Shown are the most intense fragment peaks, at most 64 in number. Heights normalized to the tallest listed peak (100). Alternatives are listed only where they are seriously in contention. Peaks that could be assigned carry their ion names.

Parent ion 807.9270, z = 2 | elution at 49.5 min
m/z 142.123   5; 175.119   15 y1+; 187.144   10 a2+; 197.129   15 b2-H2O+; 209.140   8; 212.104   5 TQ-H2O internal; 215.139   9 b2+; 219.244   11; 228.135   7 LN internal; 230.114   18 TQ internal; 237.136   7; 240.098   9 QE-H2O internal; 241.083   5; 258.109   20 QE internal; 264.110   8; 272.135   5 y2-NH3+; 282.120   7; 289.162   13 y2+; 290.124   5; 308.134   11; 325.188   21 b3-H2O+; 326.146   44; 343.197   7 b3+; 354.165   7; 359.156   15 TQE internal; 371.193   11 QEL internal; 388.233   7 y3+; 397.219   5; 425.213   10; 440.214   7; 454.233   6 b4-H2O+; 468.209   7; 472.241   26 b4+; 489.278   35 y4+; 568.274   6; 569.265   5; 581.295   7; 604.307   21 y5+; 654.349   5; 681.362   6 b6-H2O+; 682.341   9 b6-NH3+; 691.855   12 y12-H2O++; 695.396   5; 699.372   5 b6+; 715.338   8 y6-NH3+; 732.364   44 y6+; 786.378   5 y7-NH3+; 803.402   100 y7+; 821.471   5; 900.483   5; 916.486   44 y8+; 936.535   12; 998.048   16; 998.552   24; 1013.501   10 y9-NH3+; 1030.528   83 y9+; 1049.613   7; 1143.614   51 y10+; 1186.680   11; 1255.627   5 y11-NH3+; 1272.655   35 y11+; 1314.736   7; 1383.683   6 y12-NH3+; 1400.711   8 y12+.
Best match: LTQELNLAQDTVNR
Assignment confidence: very high
Other candidates: -
Chemical formula: C67H115N21O25; Precursor error: +1.3 ppm; Explained intensity: 73%; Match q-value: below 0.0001; Source protein: Lamin-C (LamC, Q03427); Protein's organism: Drosophila melanogaster; Observed mass: 1613.839 Da; Residues the ladder does not order: L1-T2

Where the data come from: Sampled organism(s): Drosophila melanogaster. Sample details: material: flight muscle. Digestion of the proteins employed trypsin. Fragmentation by HCD; spectra measured on Q Exactive HF.